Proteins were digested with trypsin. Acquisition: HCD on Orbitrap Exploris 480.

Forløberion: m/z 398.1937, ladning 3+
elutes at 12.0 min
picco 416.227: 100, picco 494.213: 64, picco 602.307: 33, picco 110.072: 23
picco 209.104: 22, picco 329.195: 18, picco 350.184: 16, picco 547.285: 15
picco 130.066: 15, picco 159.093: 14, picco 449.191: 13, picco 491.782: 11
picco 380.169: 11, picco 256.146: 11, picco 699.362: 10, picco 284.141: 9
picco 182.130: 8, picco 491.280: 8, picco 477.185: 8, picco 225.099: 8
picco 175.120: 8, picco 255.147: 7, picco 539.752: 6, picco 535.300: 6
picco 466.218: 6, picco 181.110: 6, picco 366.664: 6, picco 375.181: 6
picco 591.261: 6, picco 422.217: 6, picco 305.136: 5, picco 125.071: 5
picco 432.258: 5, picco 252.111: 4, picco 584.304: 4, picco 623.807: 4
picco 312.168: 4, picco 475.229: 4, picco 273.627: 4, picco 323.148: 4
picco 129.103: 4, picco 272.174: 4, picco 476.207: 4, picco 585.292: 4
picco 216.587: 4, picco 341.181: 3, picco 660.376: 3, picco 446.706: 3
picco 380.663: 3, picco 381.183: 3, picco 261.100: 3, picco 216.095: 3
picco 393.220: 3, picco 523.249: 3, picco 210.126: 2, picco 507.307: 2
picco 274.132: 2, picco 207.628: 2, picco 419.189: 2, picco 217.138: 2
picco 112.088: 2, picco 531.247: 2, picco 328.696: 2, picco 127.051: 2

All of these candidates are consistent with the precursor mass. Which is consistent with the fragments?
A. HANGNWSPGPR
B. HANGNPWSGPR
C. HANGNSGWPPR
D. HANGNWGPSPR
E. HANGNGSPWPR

Answer: B
Matched b and y ion counts: 9 for A, 12 for B, 8 for C, 8 for D and 8 for E.

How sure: very high
Identified fragments:
  110.072 immonium H
  112.088 immonium R-NH3
  159.093 immonium W
  175.120 y1
  181.110 a2
  209.104 b2
  255.147 y2-NH3
  256.146 int PW-CO
  272.174 y2
  284.141 int PW
  305.136 b3-H2O
  312.168 y3-NH3
  323.148 b3
  329.195 y3
  341.181 y6-H2O^2
  350.184 y6^2
  380.169 b4
  380.663 b7-NH3^2
  416.227 y4
  466.218 a5
  476.207 b5-H2O
  477.185 b5-NH3
  494.213 b5
  591.261 b6
  602.307 y5
  699.362 y6